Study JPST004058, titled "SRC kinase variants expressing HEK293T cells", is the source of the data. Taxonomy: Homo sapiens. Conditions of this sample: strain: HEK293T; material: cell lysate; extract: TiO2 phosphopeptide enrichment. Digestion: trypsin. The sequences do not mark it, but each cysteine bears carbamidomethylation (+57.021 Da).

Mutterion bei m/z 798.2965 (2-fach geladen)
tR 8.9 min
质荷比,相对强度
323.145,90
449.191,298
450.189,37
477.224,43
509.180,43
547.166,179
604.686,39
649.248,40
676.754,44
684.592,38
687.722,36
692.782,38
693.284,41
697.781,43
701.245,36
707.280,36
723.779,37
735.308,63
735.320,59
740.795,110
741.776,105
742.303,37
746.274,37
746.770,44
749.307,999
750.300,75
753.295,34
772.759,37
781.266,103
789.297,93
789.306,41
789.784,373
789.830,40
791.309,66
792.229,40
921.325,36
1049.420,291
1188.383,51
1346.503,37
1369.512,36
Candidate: NHAGS[Phospho]PGCEESDAGK
Posterior probability: 90%
PTMs: phosphorylation on S5
Molecular formula: C58H91N20O29PS
Share of listed intensity explained: 65%
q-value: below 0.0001
From protein: Caspase-2 (CASP2, P42575)
Position in protein: 336-350
Precursor neutral mass: 1594.578 Da
Order not fixed by the main ion series: N1-A3, G4-S5, P6-G7, S11-K15
Marked peaks: y5+ 477.224; y7+ +EE 735.320; y10+ +PGC 1049.420; b3+ +NHA 323.145; b5+ +GS[Phospho] 547.166; b7+ +PG 701.245; b5-H3PO4+ 449.191; b11-H2O+ 1188.383; b13-H2O++ 687.722; precursor-H3PO4++ 749.307; precursor-H2O++ 789.297; precursor-NH3++ 789.784